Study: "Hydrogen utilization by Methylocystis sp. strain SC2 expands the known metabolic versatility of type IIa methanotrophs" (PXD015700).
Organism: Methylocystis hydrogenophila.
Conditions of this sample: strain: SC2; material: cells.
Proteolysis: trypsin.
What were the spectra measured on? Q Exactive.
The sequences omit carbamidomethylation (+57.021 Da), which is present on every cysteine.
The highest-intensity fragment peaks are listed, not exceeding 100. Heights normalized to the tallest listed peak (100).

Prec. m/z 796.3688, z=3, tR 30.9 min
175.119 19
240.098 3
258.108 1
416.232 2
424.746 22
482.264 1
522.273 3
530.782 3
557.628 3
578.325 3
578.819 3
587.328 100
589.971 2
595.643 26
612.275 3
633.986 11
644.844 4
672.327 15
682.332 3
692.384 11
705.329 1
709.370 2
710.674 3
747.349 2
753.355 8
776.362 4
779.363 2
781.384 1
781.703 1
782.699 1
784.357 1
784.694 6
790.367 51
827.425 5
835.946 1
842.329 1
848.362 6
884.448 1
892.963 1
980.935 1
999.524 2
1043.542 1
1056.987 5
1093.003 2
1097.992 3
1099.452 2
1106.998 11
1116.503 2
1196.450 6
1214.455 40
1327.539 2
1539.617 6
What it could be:
1. EQDDDNPREDLPDRPVSPHR: 99%
Formula: C97H151N33O38
Calculated monoisotopic mass: 2386.0898 Da
Mass error: -2.2 ppm
Intensity explained: 82%
Bonds covered: 13 of 19
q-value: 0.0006
Protein: Transcription elongation factor GreA (greA, A0ABX6EJR4)
Residues: 8-27
Measured neutral mass: 2386.085 Da
Order not shown by the fragments: P7-R8, P15-H19
Peak identities: 175.119 y1 | 240.098 b2-H2O | 258.108 b2 | 416.232 y7-NH3^2+ | 424.746 y7^2+ | 482.264 y8^2+ | 522.273 y9-NH3^2+ | 530.782 y9^2+ | 578.325 y10-H2O^2+ | 578.819 y10-NH3^2+ | 587.328 y10^2+ | 644.844 y11^2+ | 672.327 y17^3+ | 692.384 y6 | 709.370 y12^2+ | 710.674 y18^3+ | 753.355 y19^3+ | 790.367 precursor-H2O^3+ | 827.425 y14-NH3^2+ | 835.946 y14^2+ | 848.362 b14^2+ | 884.448 y15-NH3^2+ | 892.963 y15^2+ | 980.935 b17-H2O^2+ | 1043.542 y9-NH3 | 1056.987 y18-NH3^2+ | 1097.992 b19-H2O^2+ | 1106.998 b19^2+ | 1196.450 b10-H2O | 1214.455 b10 | 1327.539 b11 | 1539.617 b13